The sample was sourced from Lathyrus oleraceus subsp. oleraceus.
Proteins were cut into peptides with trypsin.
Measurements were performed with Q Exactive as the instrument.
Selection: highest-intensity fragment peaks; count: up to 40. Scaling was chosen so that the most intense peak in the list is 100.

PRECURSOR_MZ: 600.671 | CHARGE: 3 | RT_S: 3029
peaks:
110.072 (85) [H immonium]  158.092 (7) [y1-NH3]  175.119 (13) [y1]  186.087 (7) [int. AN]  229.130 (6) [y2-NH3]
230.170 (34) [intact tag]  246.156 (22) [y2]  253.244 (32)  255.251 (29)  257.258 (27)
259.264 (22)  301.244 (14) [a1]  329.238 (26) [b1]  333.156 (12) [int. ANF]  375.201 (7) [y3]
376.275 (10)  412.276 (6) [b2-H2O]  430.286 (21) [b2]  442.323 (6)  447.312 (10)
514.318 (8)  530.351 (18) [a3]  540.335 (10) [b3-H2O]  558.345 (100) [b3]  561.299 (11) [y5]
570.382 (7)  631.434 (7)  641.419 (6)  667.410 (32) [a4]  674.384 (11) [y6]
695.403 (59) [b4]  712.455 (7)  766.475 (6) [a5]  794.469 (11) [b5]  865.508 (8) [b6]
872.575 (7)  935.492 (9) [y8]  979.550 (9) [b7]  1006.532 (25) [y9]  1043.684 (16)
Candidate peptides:
1. (tmt)-VTQHVANFLVSEAR (confidence 99%)
Chemical formula: C77[13C]4H131N22[15N]O23 | Calculated mass: 1798.9893 Da | Intensity explained: 75% | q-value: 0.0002 | From protein: folate gamma-glutamyl hydrolase (KIW84_056597, A0A9D4X0Z7)
Probably mixed in: (tmt)-VLQAALK(tmt), charge 2, m/z 600.91; its peaks: 376.275 -> y1, 442.323 -> b2, 570.382 -> b3, 631.434 -> y4, 641.419 -> b4, 712.455 -> b5, 872.575 -> y6